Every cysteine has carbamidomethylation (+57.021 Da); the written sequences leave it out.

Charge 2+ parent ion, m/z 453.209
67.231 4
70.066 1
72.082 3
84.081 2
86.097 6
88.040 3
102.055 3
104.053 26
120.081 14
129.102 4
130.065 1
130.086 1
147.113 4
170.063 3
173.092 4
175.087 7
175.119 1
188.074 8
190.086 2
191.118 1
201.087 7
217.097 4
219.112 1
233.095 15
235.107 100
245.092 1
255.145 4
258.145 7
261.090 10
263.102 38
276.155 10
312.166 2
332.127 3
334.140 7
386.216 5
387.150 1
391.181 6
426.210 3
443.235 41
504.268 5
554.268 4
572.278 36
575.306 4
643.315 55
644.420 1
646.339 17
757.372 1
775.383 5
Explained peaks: 235.107 is a2+ | 643.315 is y7+ | 443.235 is y5+ | 263.102 is b2+ | 572.278 is y6+ | 120.081 is imm. F | 201.087 is int. AE | 334.140 is b3+ | 386.216 is y4+ | 173.092 is int. AE-CO | 255.145 is y2-NH3+ | 554.268 is y6-H2O+ | 88.040 is a1+ | 426.210 is y5-NH3+ | 102.055 is imm. E | 312.166 is y3-NH3+ | 219.112 is int. FA | 175.119 is y1+ | 191.118 is int. FA-CO | 70.066 is imm. P | 245.092 is b2-H2O+
Best candidate: DFAEGGGPR
Certainty: near certain, 99%
Molecular formula: C38H56N12O14; Calculated mass: 904.4039 Da; Explained intensity: 67%; Backbone bonds with an ion: 5 of 8; Source protein: RRM domain-containing protein (NEZAVI_LOCUS15065, A0A9P0HT35); Order taken from the database: D1-F2, G6-P8

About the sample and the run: Material from Nezara viridula was analysed. Conditions of this sample: material: salivary glands; sex and stage: mature female; extract: soluble protein extract, trypsin digest. The peptides come from proteins digested with trypsin. Measurements were performed with Q Exactive Plus as the instrument.